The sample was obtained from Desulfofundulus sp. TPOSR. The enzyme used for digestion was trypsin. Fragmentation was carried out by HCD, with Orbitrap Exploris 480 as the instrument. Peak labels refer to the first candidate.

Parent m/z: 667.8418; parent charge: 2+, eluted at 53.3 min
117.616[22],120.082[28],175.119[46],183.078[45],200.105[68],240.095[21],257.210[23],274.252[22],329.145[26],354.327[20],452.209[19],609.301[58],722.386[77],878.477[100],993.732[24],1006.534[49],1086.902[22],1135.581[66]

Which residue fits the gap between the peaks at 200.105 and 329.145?
The distance between the peaks is 129.040, which fits the residue mass of glutamate (E), 129.043.

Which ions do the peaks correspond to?
imm(F) = 120.082, y1 = 175.119, b2-NH3 = 183.078, b2 = 200.105, b3 = 329.145, y5 = 609.301, y6 = 722.386, y8 = 878.477, y9 = 1006.534, y10 = 1135.581

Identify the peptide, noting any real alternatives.
#1 AQEQGVITAFDR	0.99

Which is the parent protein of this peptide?
Carbon monoxide dehydrogenase (SAMN02745219_00981, A0A1M6DNC7, Desulfofundulus thermosubterraneus), residues 41 to 52.

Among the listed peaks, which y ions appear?
y1, y5, y6, y8, y9 and y10.

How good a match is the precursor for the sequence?
m/z calculated: 667.8386. Resulting error: +4.8 ppm.